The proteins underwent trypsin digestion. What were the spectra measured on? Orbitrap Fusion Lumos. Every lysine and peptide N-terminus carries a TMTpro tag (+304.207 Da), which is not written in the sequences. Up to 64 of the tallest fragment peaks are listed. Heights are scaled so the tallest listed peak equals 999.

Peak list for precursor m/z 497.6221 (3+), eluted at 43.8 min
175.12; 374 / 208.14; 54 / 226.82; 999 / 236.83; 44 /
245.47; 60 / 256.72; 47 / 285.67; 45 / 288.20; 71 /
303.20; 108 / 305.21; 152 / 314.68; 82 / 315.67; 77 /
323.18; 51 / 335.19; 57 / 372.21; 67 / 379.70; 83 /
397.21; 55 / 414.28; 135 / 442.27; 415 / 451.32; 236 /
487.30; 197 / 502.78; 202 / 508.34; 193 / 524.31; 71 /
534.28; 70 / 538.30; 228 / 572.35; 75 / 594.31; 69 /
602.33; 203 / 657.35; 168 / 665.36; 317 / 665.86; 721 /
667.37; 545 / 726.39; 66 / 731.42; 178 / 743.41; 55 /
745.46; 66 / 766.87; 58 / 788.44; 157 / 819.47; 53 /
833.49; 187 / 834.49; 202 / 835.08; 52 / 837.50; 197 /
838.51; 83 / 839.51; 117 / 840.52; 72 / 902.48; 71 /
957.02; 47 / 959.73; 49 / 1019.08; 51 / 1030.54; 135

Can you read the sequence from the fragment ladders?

Precursor record: m/z 497.6221 | charge 3+ | neutral mass 1489.844 Da.

y series from the C-terminal end, starting value H2O + H+ (19.018):
y1 175.12: +156.10 = R
y2 288.20: +113.08 = L/I
y4 487.30: +199.10 = tentatively A + Q, order unknown
y6 731.42: +244.12 = tentatively F + P, or L/I + M, order unknown
y7 788.44: +57.02 = G
y8 902.48: +114.04 = N
y9 1030.54: +128.06 = Q
What is left from the last y ion to MH+: 460.31 = R with the terminal +304.21

Sequence with mass gaps: RQNG{244.12}{199.10}LR. L is written for L/I.

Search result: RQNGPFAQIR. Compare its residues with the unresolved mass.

244.12 = PF (calculated 244.121)
199.10 = AQ (calculated 199.096)
The whole peptide comes to 1489.844 Da, against 1489.844 measured.

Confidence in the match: 0.99
Marked peaks: y1 175.12 | y2 288.20 | cleaved tag 305.21 | b4-17^2+ 372.21 | y4 487.30 | b6^2+ 502.78 | b7^2+ 538.30 | b2-17 572.35 | b8^2+ 602.33 | y6 731.42 | b4-17 743.41 | y7 788.44 | y8 902.48 | y9 1030.54